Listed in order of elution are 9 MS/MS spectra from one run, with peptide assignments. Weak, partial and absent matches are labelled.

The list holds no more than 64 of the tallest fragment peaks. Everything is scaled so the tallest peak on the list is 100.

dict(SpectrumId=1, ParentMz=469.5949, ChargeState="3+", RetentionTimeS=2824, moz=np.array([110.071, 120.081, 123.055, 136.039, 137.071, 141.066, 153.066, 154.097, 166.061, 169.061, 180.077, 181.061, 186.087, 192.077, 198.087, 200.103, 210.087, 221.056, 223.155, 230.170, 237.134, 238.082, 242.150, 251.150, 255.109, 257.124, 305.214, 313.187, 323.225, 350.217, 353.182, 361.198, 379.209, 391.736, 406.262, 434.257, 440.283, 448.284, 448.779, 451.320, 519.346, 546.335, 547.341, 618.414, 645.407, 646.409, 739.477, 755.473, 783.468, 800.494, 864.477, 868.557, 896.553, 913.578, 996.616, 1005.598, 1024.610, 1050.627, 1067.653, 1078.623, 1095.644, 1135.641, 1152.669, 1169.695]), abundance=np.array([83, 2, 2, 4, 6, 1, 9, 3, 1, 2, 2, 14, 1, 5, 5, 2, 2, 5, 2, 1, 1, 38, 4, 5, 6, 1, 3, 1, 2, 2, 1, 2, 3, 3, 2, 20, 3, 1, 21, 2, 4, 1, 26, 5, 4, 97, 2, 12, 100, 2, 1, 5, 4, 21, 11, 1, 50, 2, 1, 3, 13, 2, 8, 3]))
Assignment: not identified
Precursor neutral mass: 1405.763 Da

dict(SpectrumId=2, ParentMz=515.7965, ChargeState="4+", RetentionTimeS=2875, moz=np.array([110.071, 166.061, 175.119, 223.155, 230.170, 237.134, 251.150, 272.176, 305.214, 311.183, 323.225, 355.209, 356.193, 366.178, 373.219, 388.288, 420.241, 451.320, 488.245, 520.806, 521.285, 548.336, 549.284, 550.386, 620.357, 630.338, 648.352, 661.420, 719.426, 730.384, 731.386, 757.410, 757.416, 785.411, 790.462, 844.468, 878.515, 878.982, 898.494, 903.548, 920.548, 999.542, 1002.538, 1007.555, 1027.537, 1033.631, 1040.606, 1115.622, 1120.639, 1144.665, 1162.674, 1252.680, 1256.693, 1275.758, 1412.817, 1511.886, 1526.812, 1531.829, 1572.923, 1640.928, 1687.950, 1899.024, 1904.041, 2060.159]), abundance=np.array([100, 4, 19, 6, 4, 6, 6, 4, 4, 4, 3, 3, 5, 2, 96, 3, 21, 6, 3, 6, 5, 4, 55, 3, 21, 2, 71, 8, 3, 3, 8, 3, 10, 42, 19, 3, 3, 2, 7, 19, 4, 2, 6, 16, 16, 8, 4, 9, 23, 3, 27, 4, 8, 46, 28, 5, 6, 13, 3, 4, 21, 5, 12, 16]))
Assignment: no peptide assigned
Precursor neutral mass: 2059.157 Da

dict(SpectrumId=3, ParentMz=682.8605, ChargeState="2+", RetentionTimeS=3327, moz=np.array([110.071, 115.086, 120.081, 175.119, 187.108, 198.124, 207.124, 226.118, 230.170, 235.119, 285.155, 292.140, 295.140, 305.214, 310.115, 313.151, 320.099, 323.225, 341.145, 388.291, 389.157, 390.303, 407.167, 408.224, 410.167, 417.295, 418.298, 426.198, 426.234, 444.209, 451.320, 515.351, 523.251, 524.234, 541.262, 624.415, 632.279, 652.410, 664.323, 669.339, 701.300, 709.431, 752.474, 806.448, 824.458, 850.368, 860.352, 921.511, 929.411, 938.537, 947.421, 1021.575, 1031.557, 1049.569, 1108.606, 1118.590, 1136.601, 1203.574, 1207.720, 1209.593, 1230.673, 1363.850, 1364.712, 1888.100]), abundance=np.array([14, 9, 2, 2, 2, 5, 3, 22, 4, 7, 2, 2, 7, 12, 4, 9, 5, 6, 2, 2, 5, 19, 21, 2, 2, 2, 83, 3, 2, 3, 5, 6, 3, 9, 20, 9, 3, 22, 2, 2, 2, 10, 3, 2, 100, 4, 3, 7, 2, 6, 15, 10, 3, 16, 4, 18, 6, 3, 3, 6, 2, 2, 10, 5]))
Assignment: unknown
Precursor neutral mass: 1363.706 Da

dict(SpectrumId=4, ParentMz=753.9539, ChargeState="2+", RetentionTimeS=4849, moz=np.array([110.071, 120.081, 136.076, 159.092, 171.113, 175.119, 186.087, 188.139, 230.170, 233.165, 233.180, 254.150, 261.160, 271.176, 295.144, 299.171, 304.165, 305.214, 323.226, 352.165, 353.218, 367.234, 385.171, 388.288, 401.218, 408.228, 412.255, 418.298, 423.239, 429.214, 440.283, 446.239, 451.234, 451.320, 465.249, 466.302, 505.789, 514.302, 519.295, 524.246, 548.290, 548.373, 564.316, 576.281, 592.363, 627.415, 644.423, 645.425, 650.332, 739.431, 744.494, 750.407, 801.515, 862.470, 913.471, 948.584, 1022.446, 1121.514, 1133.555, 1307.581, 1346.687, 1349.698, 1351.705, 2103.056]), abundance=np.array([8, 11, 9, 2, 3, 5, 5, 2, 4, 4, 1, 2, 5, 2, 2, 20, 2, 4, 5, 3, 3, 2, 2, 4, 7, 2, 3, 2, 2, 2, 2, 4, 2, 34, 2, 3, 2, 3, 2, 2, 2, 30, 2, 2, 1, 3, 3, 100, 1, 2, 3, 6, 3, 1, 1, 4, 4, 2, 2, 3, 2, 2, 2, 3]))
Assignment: no confident match
Precursor neutral mass: 1505.893 Da

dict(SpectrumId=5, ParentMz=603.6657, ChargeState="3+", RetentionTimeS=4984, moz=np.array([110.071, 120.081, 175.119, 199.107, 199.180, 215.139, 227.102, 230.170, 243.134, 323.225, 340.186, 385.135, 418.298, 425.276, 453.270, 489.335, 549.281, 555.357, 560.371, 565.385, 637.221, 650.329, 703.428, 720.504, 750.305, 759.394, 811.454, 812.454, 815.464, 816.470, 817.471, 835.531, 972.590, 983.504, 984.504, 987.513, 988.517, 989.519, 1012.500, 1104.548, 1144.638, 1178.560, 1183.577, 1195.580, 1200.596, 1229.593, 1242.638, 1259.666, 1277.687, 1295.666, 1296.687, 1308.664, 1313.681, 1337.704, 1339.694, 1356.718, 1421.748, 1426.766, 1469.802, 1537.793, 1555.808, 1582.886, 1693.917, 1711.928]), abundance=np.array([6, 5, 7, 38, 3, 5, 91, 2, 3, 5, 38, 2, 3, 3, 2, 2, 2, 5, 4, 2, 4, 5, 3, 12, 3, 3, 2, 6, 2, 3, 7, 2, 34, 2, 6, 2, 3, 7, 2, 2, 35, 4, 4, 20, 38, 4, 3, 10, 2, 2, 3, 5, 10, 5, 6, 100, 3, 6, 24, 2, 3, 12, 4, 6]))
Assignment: unidentified
Precursor neutral mass: 1807.975 Da

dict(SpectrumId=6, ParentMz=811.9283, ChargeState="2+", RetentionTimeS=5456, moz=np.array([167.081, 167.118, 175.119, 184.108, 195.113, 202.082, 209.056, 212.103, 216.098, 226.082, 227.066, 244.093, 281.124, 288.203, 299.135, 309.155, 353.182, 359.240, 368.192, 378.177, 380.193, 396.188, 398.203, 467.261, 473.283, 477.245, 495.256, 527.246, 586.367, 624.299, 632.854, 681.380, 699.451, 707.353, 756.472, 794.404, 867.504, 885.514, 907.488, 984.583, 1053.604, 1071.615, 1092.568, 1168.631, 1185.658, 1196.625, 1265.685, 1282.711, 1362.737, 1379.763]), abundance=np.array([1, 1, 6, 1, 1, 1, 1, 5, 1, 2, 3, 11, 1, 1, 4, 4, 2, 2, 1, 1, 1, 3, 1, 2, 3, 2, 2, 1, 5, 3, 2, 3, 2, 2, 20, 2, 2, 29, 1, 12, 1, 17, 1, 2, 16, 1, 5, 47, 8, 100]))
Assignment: no reliable match
Precursor neutral mass: 1621.842 Da

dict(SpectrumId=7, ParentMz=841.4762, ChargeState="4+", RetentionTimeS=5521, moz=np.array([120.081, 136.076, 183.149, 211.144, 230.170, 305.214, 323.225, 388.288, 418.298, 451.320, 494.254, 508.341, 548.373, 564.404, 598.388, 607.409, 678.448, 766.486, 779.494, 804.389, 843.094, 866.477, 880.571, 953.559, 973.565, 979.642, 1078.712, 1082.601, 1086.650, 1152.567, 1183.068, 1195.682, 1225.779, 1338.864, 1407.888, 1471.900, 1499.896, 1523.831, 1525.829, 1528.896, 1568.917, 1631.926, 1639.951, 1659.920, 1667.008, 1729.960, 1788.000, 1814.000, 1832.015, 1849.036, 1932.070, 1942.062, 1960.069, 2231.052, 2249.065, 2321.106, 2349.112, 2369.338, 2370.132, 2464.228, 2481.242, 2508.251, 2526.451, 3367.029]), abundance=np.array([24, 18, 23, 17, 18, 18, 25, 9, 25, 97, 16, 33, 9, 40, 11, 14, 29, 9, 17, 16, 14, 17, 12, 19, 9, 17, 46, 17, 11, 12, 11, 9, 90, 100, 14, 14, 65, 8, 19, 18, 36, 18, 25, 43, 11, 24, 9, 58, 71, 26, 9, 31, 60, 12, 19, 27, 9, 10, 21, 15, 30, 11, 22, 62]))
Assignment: unassigned
Precursor neutral mass: 3361.876 Da

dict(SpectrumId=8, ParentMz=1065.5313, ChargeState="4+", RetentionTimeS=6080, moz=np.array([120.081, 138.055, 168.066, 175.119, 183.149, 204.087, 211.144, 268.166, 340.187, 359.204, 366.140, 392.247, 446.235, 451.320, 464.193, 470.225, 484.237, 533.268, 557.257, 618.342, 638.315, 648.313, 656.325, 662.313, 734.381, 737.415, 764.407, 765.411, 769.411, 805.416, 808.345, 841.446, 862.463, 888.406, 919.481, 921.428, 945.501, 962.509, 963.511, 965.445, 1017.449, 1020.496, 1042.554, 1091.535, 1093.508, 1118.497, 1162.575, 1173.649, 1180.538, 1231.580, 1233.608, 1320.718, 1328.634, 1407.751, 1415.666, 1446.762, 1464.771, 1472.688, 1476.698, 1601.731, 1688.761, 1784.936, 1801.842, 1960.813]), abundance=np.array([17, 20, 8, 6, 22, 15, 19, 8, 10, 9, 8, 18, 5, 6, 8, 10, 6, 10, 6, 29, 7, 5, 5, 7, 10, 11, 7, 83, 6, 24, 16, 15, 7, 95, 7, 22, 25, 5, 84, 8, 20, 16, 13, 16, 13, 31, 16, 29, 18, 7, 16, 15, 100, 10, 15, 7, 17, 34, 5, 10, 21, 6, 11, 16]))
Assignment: unidentified
Precursor neutral mass: 4258.096 Da

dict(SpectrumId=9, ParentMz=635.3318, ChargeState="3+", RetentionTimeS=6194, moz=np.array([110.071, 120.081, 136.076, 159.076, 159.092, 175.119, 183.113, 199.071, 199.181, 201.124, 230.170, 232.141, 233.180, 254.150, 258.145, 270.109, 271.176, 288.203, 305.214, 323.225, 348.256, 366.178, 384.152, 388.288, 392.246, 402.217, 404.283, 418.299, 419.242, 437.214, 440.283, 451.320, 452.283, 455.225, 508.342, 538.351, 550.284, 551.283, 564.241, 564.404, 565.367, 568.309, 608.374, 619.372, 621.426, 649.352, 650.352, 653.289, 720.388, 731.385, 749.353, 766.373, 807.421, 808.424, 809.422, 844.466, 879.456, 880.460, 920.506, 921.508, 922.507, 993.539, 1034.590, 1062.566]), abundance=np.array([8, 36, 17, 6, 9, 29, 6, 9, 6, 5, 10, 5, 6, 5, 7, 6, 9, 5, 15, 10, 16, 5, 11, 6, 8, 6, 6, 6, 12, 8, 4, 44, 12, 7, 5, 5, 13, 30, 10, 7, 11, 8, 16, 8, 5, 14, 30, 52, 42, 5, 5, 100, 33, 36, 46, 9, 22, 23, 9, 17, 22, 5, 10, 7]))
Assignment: not identified
Precursor neutral mass: 1902.974 Da

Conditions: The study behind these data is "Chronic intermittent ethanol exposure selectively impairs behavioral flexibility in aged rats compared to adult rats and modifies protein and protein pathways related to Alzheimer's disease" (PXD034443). Source species: Rattus norvegicus. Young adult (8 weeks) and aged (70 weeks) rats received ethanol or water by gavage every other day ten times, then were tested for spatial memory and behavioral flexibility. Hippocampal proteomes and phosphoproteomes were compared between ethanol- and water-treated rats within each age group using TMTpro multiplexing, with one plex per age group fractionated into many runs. Sample details: material: hippocampus; time: young adult (8 weeks old at start); tmt mix: ethanol gavage and water gavage rats; fraction: 20. The proteins were cleaved with trypsin. The instrument used was Q Exactive HF.